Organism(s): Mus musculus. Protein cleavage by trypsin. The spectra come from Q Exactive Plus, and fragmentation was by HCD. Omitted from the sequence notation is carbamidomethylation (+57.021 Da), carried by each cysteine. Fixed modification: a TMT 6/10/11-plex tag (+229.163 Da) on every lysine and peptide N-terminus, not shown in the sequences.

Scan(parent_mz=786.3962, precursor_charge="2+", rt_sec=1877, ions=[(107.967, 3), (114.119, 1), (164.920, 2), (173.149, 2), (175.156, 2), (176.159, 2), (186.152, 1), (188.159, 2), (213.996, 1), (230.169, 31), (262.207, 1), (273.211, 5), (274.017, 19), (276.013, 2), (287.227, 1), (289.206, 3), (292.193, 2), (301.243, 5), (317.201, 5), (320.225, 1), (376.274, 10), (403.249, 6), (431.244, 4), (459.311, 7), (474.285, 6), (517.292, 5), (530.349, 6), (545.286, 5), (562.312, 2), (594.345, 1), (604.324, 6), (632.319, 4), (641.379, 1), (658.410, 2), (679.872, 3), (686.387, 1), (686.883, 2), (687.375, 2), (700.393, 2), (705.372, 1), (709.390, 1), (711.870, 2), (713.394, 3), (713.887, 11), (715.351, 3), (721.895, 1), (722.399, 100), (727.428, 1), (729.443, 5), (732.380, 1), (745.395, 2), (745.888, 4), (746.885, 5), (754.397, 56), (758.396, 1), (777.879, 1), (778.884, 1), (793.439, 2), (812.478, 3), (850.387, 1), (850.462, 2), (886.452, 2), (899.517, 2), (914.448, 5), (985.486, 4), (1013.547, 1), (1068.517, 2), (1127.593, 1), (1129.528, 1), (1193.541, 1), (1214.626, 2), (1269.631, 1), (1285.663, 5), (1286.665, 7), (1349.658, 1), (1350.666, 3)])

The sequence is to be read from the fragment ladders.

Since the precursor at m/z 786.3962 has charge 2+, its neutral mass is 1570.778 Da.

Stepping through the y ions from the C-terminus, beginning from water plus a proton (19.018):
y1 376.274: +357.256 = K(+229.16)
y3 594.345: +218.071 = a gap, perhaps A + M(+15.99), or M + S
y4 722.399: +128.054 = Q
y5 793.439: +71.040 = A
Delta mass, final y ion to intact peptide (MH+): 778.35 = a gap, left open

Reading from the N-terminal end, the b series starts at a proton (1.007):
b1 317.201: +316.194 = S with the terminal +229.16
b2 431.244: +114.043 = N
b3 545.286: +114.042 = N
b4 632.319: +87.033 = S
b6 850.387: +218.068 = a gap, perhaps A + M(+15.99), or M + S

Across the two ladders, b 632.319 to the complement of y 793.439: 147.03 = M(+15.99)

Putting the steps together: SNNSM[Oxidation]AQ(218.071 Da)K. This is not a full sequence.

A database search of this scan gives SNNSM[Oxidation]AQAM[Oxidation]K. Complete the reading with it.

218.071 = AM[Oxidation] (calculated 218.073)
Whole peptide: calculated 1570.785 Da, measured 1570.778.

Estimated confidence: firm, 99%
Peak labels:
  722.399 y4+
  754.397 parent-CH4SO++
  230.169 tag ion
  376.274 y1+
  459.311 y2-CH4SO+
  530.349 y3-CH4SO+
  604.324 a4+
  403.249 a2+
  517.292 a3+
  545.286 b3+
  729.443 y5-CH4SO+
  914.448 b7-CH4SO+
  317.201 b1+
  632.319 b4+
  431.244 b2+
  985.486 b8-CH4SO+
  289.206 a1+
  715.351 b5-CH4SO+
  658.410 y4-CH4SO+
  793.439 y5+
  594.345 y3+
  705.372 y4-NH3+
  777.879 parent-NH3++
  850.387 b6+